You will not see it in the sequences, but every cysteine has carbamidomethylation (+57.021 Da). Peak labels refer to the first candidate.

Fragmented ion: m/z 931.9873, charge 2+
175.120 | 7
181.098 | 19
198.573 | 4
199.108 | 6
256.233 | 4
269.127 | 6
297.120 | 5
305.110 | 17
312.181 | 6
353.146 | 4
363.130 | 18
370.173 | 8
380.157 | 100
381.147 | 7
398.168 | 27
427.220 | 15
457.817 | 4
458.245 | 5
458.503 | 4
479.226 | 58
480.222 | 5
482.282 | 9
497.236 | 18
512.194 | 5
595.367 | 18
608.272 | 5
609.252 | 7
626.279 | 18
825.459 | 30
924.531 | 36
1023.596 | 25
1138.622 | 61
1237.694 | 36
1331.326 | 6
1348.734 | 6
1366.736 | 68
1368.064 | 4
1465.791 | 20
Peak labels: 175.120: y1 +R | 312.181: y2 +H | 482.282: y4 +GL | 595.367: y5 +L | 825.459: y7 +TE | 924.531: y8 +V | 1023.596: y9 +V | 1138.622: y10 +D | 1237.694: y11 +V | 1366.736: y12 +E | 1465.791: y13 +V | 297.120: b3 +(fo)-GNP | 398.168: b4 +T | 497.236: b5 +V | 626.279: b6 +E | 1348.734: y12-H2O | 380.157: b4-H2O | 479.226: b5-H2O | 608.272: b6-H2O | 609.252: b6-NH3 | 269.127: a3 | 370.173: a4 | 181.098: internal PT-H2O | 199.108: internal PT | 427.220: internal PTVE
Candidate peptides:
#1 (fo)-GNPTVEVDVVTELGLHR (prob. 0.90)
PTMs: formylation on the N-terminus | Formula: C80H131N23O28 | Bonds covered: 12 of 16 | Source protein: Enolase (SMACR_00379, A0A8S8ZQ61) | Organism: Sordaria macrospora | Observed mass: 1861.960 Da

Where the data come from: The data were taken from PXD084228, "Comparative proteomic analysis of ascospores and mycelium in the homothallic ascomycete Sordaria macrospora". Organism(s): Sordaria macrospora. Sample conditions: genotype: wild type; medium: SWG medium. Proteolysis was carried out with trypsin. MS/MS on Q Exactive HF, fragmentation by HCD.